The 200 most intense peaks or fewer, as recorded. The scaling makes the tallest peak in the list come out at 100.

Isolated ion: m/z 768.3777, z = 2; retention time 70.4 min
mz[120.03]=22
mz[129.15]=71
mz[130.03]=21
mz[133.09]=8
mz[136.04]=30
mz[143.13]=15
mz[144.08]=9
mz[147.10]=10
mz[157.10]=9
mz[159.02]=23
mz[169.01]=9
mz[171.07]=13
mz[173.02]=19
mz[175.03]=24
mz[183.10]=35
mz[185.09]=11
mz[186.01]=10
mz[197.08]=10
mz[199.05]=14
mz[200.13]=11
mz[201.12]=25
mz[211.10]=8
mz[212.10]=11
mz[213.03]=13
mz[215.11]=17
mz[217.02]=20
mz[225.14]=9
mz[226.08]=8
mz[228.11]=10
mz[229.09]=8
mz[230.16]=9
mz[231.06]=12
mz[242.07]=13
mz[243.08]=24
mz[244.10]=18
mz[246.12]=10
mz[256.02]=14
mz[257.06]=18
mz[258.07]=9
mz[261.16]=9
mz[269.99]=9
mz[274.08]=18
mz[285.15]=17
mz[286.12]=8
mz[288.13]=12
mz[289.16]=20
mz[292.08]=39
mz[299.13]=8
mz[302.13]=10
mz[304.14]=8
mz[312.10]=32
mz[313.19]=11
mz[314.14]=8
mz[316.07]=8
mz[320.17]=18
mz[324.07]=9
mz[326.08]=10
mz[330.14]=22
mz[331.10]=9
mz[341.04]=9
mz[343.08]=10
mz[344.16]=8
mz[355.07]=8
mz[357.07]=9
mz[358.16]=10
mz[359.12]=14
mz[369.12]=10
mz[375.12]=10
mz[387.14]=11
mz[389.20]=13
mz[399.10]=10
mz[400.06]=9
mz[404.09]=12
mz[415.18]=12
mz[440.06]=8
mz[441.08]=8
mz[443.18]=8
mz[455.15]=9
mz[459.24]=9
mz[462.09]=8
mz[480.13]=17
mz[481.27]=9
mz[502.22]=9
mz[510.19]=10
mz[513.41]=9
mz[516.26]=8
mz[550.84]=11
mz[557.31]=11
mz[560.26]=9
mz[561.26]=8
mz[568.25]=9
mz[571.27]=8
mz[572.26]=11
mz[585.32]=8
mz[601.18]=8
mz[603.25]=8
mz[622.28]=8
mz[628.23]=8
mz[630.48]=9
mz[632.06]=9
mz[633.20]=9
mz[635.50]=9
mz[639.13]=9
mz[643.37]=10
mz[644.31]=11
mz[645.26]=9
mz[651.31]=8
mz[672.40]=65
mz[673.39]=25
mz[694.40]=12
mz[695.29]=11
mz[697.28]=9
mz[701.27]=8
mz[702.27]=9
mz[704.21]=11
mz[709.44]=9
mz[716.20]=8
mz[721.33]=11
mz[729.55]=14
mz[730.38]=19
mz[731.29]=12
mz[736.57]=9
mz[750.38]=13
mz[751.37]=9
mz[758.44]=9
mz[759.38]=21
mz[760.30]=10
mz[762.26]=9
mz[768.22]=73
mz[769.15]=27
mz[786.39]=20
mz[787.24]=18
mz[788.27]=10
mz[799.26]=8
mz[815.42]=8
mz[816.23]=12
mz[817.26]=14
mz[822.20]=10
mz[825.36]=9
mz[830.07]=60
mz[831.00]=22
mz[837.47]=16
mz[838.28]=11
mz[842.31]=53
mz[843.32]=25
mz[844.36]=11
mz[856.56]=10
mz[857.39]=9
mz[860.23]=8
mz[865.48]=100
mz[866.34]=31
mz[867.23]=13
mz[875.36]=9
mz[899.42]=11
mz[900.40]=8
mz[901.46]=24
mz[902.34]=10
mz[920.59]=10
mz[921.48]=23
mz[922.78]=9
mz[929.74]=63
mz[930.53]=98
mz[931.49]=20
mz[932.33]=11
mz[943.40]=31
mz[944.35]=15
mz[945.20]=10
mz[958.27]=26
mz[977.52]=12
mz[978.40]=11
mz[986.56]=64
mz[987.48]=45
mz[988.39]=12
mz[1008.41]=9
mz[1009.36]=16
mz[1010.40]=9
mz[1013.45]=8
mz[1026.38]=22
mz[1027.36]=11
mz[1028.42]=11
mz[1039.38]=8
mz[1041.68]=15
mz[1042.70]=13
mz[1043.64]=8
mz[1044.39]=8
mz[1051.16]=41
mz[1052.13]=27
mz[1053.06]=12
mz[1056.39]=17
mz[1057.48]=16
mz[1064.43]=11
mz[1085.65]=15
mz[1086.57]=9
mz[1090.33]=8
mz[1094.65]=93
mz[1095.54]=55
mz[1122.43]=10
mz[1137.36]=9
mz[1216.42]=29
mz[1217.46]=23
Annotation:
| m/z | ion |
|---|---|
| 120.03 | immonium F |
| 173.02 | a2 |
| 175.03 | y1 |
| 183.10 | b2-H2O |
| 201.12 | b2 |
| 513.41 | b5 |
| 635.50 | y5 |
| 750.38 | y6 |
| 759.38 | prec-H2O++ |
| 786.39 | b7 |
| 837.47 | y7 |
| 838.28 | y7 isotope |
| 901.46 | b8 |
| 902.34 | b8 isotope |
| 1094.65 | y9 |
| 1095.54 | y9 isotope |
Sequence: EALQAE(cam)SDGFQKR, long shot
Measured neutral mass: 1534.741 Da

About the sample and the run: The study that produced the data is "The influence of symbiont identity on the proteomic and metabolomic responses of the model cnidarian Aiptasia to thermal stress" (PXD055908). The sample was obtained from Exaiptasia diaphana. The sample: material: host tissue fraction (symbionts removed). Proteins were digested with trypsin. Instrument = Orbitrap Fusion Lumos; fragmentation = HCD. Fragment tolerance: 0.5 m/z.